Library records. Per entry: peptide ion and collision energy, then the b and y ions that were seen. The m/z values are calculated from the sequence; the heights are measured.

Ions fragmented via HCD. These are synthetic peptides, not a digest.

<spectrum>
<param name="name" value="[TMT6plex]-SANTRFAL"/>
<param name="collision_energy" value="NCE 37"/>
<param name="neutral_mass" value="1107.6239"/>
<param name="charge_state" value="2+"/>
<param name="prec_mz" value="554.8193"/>
<mass>132.102 203.139 317.202 350.207 380.219 388.239 453.753 489.272 502.282 506.309 603.330 607.356 721.399 792.436</mass>
<int>200 270 260 90 999 300 190 300 629 70 320 120 90 190</int>
<assignment>"y1" "y2" "b1" "y3" "b5++" "b2" "b6++" "b7++" "b3" "y4" "b4" "y5" "y6" "y7"</assignment>
</spectrum>

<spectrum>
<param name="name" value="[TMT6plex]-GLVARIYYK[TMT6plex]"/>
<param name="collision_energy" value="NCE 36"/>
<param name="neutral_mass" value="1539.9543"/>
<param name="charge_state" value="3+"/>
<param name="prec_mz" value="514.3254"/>
<mass>270.173 287.192 351.705 363.745 376.276 400.276 420.287 486.297 499.344 501.819 521.816 539.339 570.381 583.350 627.892 702.402 815.486 839.566 1002.630 1165.693</mass>
<int>20 110 30 559 999 310 100 30 729 80 70 959 280 80 100 849 410 20 20 20</int>
<assignment>"y2++" "b1" "y3++" "b5++" "y1" "b2" "b6++" "y5++" "b3" "b7++" "y6++" "y2" "b4" "b8++" "y8++" "y3" "y4" "b6" "b7" "b8"</assignment>
</spectrum>

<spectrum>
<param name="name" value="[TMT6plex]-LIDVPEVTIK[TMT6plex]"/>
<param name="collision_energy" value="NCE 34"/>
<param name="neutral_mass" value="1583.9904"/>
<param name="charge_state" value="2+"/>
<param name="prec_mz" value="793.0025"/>
<mass>343.254 376.276 456.338 489.360 571.365 590.407 670.434 689.476 767.486 818.518 896.529 915.571 995.597 1014.640 1096.645 1129.667 1209.729 1242.751</mass>
<int>290 280 130 110 999 180 330 100 20 30 90 559 60 200 40 110 20 90</int>
<assignment>"b1" "y1" "b2" "y2" "b3" "y3" "b4" "y4" "b5" "y5" "b6" "y6" "b7" "y7" "b8" "y8" "b9" "y9"</assignment>
</spectrum>

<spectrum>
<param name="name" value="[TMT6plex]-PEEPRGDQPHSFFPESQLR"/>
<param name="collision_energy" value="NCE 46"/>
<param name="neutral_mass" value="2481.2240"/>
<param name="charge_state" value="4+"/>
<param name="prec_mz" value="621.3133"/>
<mass>175.119 288.203 365.198 416.262 419.735 448.895 456.266 458.232 487.242 503.294 505.759 555.783 569.788 585.308 618.315 632.336 686.844 729.389 876.457 1010.510 1023.526 1110.558</mass>
<int>210 50 30 10 40 230 250 20 50 280 999 150 889 400 70 130 30 400 90 30 40 50</int>
<assignment>"y1" "y2" "y6++" "y3" "b5++" "y11+++" "b2" "b10+++" "b11+++" "y4" "b7++" "y9++" "b8++" "b3" "b9++" "y5" "b10++" "y6" "y7" "b7" "y8" "y9"</assignment>
</spectrum>

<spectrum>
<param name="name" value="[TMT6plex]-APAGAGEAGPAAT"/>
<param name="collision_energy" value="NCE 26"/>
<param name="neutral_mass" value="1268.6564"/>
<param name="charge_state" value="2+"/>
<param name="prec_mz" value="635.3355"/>
<mass>191.103 301.207 359.193 416.214 469.297 487.251 597.356 654.377 783.420 854.457 911.478 1079.568</mass>
<int>50 70 240 250 50 60 190 70 400 659 999 100</int>
<assignment>"y2" "b1" "y4" "y5" "b3" "y6" "b5" "b6" "b7" "b8" "b9" "b11"</assignment>
</spectrum>

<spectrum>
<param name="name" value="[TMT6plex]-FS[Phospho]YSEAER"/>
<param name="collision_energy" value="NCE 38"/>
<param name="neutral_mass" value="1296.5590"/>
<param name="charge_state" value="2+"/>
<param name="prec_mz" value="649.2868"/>
<mass>175.119 304.162 375.199 377.239 504.241 754.337</mass>
<int>999 40 340 210 50 110</int>
<assignment>"y1" "y2" "y3" "b1" "y4" "y6"</assignment>
</spectrum>

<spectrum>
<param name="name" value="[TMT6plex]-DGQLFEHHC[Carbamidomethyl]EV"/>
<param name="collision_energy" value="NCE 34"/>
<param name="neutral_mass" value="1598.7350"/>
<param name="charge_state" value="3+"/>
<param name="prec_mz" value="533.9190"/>
<mass>118.086 247.129 345.197 402.219 407.159 528.769 530.277 544.218 597.299 643.361 677.314 681.277 741.835 790.430 810.320 919.472 957.388 1056.531</mass>
<int>100 50 140 170 50 130 999 160 90 420 50 80 30 100 50 150 60 110</int>
<assignment>"y1" "y2" "b1" "b2" "y3" "b7++" "b3" "y4" "b8++" "b4" "b9++" "y5" "b10++" "b5" "y6" "b6" "y7" "b7"</assignment>
</spectrum>